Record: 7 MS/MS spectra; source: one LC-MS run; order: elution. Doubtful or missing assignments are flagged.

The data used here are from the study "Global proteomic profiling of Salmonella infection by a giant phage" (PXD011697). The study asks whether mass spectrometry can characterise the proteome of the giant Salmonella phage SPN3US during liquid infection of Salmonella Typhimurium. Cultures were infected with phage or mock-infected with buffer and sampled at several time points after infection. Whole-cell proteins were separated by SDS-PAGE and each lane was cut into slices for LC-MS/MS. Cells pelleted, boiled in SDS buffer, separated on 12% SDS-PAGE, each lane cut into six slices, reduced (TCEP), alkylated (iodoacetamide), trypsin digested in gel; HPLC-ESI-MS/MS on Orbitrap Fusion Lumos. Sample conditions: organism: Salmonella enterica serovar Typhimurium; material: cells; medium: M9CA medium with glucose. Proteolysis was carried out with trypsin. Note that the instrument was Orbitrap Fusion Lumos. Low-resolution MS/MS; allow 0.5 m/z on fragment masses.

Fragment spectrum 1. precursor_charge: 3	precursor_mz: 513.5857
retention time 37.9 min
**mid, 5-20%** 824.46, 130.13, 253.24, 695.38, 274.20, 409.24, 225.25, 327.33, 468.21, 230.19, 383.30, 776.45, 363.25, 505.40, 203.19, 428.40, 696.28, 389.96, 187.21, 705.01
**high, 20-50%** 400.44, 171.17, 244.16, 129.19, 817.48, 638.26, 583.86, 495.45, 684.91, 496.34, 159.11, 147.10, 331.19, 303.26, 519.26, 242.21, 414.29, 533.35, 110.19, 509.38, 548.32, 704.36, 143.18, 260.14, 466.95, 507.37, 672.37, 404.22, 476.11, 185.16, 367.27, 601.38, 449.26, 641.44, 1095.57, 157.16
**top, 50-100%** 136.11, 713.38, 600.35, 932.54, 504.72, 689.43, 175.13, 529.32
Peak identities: 175.13: y1 +R, 303.26: y2 +K, 519.26: y4 +SE, 260.14: y4++, 689.43: y6 +GL, 817.48: y7 +Q, 409.24: y7++, 932.54: y8 +N(+0.98), 466.95: y8++, 1095.57: y9 +Y, 548.32: y9++, 583.86: y10++ +A, 641.44: y11++ +D, 684.91: y12++ +S, 713.38: y13++ +G, 476.11: y13+++, 171.17: b2 +IG, 157.16: y1-H2O, 414.29: y3-H2O, 672.37: y6-NH3, 143.18: a2, 230.19: a3, 704.36: b7-H2O or y13-H2O++, 136.11: imm(Y)
Possible peptides:
1. IGSDAYN(+0.98)QGLSEKR (98%)
Modified residues: deamidation on N7
Calculated monoisotopic mass: 1537.7373 Da
Precursor error: -1.3 ppm
Cleavages seen: 11 of 13

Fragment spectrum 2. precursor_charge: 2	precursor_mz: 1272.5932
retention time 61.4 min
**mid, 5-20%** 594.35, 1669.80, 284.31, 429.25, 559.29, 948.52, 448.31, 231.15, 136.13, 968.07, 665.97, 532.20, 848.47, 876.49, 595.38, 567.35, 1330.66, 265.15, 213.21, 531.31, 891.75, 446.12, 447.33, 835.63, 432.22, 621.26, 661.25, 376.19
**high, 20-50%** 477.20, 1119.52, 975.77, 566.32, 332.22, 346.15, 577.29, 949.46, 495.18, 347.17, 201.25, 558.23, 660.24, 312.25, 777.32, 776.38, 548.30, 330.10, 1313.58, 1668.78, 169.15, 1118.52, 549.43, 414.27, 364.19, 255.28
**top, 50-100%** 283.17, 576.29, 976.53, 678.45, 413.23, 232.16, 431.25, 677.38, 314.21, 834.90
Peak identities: 232.16: y2 +GR, 346.15: y3 +N, 576.29: y5 +TE, 677.38: y6 +T, 776.38: y7 +V, 948.52: y9 +TA, 1118.52: y11 +GI, 1330.66: y13 +PD, 665.97: y13++, 1668.78: y17, 834.90: y17++, 201.25: b2 +VT, 330.10: b3 +E, 431.25: b4 +T, 594.35: b5 +Y, 876.49: b8 +PAN, 660.24: y6-NH3, 1313.58: y13-NH3, 312.25: b3-H2O, 413.23: b4-H2O, 566.32: a5, 848.47: a8, 136.13: imm(Y), 414.27: b4-H2O iso1, 432.22: b4 iso1, 577.29: y5 iso1, 661.25: y6-NH3 iso1, 1669.80: y17 iso1
Possible peptides:
1. VTETYPANPN(-17.03)GSPDGITAVTTENGR (70%)

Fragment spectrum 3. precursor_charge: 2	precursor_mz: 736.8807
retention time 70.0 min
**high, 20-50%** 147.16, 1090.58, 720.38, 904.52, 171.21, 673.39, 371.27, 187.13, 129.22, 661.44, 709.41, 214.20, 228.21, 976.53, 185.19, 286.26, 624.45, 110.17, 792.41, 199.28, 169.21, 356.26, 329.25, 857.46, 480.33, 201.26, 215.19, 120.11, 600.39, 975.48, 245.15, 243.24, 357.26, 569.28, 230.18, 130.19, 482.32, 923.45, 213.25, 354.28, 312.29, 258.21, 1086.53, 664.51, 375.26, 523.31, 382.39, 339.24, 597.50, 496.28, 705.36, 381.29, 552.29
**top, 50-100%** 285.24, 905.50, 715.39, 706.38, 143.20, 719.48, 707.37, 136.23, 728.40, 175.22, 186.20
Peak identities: 147.16: y1 +K, 496.28: y3 +W(+31.99)M, 706.38: y5 +PL, 904.52: y7 +PT, 975.48: y8 +A, 171.21: b2 +GI, 285.24: b3 +N, 569.28: b6 +VNA, 129.22: y1-H2O, 480.33: b5-H2O, 552.29: b6-NH3, 143.20: a2, 356.26: a4
Possible peptides:
1. GINVNAPTPLW(+31.99)MK (55%)
2. GINVNAPTPLWM(+31.99)K (35%)

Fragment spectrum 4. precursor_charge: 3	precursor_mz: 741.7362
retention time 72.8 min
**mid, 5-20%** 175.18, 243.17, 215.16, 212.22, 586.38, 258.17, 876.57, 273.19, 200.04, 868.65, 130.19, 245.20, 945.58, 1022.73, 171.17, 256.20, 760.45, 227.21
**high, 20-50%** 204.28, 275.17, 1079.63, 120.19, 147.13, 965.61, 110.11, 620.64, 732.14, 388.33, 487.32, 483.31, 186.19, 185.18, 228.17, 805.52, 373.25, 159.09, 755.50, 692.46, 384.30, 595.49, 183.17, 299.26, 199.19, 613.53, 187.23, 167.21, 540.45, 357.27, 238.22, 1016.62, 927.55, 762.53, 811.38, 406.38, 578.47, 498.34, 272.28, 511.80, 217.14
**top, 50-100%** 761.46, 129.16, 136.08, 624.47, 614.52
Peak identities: 147.13: y1 +K, 204.28: y2 +G, 275.17: y3 +A, 388.33: y4 +I, 487.32: y5 +V, 624.47: y6 +H, 755.50: y7 +M, 868.65: y8 +L, 965.61: y9 +P, 483.31: y9++, 1022.73: y10 +G, 511.80: y10++, 1079.63: y11 +G, 540.45: y11++, 732.14: y15++, 805.52: y16++ +F, 357.27: b3 +KLN(+0.98), 614.52: b6 +SAV, 761.46: b7 +F, 945.58: b9 +PS, 1016.62: b10 +A, 129.16: y1-H2O, 186.19: y2-H2O, 498.34: b5-NH3, 927.55: b9-H2O, 586.38: a6, 258.17: y3-NH3 or b5++, 110.11: imm(H), 120.19: imm(F), 762.53: b7 iso1
Possible peptides:
1. KLN(+0.98)SAVFPSAQGGPLMHVIAGK (90%)
Modified residues: deamidation on N3
Calculated monoisotopic mass: 2222.1882 Da
Precursor error: -0.6 ppm
Cleavages seen: 16 of 21

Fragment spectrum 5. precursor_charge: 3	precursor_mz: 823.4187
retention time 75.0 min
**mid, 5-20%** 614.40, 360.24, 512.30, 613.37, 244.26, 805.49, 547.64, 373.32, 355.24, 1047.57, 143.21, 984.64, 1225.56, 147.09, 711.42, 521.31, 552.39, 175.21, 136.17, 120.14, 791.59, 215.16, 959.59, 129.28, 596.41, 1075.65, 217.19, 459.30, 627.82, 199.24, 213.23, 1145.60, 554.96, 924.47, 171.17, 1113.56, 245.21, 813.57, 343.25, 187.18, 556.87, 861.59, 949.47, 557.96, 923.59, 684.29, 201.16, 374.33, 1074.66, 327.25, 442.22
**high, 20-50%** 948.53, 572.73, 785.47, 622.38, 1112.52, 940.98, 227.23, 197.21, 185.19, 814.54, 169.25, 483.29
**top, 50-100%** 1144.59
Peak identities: 175.21: y1 +R, 360.24: y3 +NA, 459.30: y4 +V, 622.38: y5 +Y, 785.47: y6 +Y, 948.53: y7 +Y, 1047.57: y8 +V, 1144.59: y9 +P, 572.73: y9++, 227.23: b2 +(+26.02)-AE, 355.24: b3 +Q, 483.29: b4 +Q, 596.41: b5 +L, 521.31: b9++, 556.87: b10++ +A, 1225.56: b11 +I, 613.37: b11++, 343.25: y3-NH3, 199.24: a2, 327.25: a3, 711.42: b6 or b13++, 1112.52: b10 or b19++, 136.17: imm(Y), 949.47: y7 iso1, 1145.60: y9 iso1
Possible peptides:
1. (+26.02)-AEQQLDKDSAIVPVYYYVNAR (90%)
Modified residues: an acetaldehyde adduct on the N-terminus
Calculated monoisotopic mass: 2467.2383 Da
Precursor error: -1.6 ppm
Cleavages seen: 15 of 20

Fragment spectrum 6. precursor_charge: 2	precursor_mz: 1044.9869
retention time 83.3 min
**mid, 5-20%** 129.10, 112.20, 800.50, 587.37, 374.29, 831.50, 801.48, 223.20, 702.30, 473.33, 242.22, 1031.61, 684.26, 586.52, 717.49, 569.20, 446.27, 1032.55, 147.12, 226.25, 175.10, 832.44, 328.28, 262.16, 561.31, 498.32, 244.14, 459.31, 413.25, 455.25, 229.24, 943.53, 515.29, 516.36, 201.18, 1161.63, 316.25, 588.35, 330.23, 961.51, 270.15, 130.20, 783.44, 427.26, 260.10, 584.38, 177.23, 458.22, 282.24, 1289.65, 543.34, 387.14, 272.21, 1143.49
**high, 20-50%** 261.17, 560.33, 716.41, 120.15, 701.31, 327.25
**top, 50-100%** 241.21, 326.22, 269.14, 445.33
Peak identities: 147.12: y1 +K, 261.17: y2 +N, 374.29: y3 +L, 445.33: y4 +A, 560.33: y5 +D, 716.41: y7 +GV, 831.50: y8 +D, 1031.61: y10 +AE, 1289.65: y12 +EE, 269.14: b2 +(+26.02)-EL, 326.22: b3 +G, 473.33: b4 +F, 587.37: b5 +N, 701.31: b6 +N, 800.50: b7 +V, 129.10: y1-H2O, 244.14: y2-NH3, 427.26: y4-H2O, 543.34: y5-NH3, 455.25: b4-H2O, 684.26: b6-NH3, 783.44: b7-NH3, 241.21: a2, 120.15: imm(F), 446.27: y4 iso1, 561.31: y5 iso1, 588.35: b5 iso1, 717.49: y7 iso1
Possible peptides:
1. (+26.02)-ELGFNNVEEAEDGVDALNK (90%)
Modified residues: an acetaldehyde adduct on the N-terminus
Calculated monoisotopic mass: 2087.9647 Da
Precursor error: -2.6 ppm
Cleavages seen: 14 of 18

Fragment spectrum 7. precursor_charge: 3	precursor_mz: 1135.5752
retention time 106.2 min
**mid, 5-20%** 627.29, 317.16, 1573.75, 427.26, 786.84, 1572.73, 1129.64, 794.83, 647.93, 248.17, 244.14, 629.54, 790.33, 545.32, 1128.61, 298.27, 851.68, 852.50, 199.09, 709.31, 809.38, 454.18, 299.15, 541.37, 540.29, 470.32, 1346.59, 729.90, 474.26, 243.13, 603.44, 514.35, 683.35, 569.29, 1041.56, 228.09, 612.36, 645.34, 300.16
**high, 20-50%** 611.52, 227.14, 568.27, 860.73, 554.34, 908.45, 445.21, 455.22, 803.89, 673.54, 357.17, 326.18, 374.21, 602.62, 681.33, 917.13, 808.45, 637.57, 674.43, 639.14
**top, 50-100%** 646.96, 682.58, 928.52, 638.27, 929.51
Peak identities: 248.17: y2 +TK, 474.26: y4 +LI, 928.52: y8, 1041.56: y9 +L, 1128.61: y10 +S, 1572.73: y14, 317.16: b2 +(+42.01)-HH, 445.21: b3 +Q, 709.31: b5 +TY, 808.45: b6 +V, 554.34: b9++ +NNA, 611.52: b10++ +N, 646.96: b11++ +A, 682.58: b12++ +A, 860.73: b15++ +LEN, 917.13: b16++ +L, 427.26: b3-H2O, 790.33: b6-H2O, 1346.59: y12 or b12-NH3, 1129.64: parent-H2O+++, 809.38: b6 iso1, 929.51: y8 iso1, 1573.75: y14 iso1
Possible peptides:
1. (+42.01)-HHQTYVNNANAALENLPEFASLPVEELITK (85%)
Modified residues: acetylation on the N-terminus
Calculated monoisotopic mass: 3403.7048 Da
Precursor error: -0.3 ppm
Cleavages seen: 15 of 29